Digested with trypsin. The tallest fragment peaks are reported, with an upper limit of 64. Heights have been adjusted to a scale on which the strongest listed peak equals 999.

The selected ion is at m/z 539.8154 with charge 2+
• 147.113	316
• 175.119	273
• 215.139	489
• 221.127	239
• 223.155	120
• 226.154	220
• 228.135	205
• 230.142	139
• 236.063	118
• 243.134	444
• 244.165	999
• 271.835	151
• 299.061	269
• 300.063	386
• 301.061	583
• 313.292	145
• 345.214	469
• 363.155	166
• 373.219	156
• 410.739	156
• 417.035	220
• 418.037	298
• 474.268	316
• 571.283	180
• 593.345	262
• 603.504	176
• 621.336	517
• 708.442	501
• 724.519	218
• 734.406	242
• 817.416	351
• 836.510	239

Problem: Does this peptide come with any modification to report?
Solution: No, none to report.

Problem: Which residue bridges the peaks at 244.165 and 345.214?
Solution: The peaks are 101.049 apart, matching threonine (T) with residue mass 101.048.

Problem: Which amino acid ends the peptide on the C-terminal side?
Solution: Lysine, written K.

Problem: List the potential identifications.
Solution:
1) IEQHLITPK (near certain, 99%)

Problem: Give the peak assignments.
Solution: 147.113 is y1, 215.139 is a2, 226.154 is y2-H2O, 243.134 is b2, 244.165 is y2, 345.214 is y3, 474.268 is y8-H2O++, 593.345 is a5, 621.336 is b5, 708.442 is y6

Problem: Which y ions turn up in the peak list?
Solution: y1, y2, y3 and y6.

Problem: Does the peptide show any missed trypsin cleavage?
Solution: None.

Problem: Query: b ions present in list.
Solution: b2 and b5.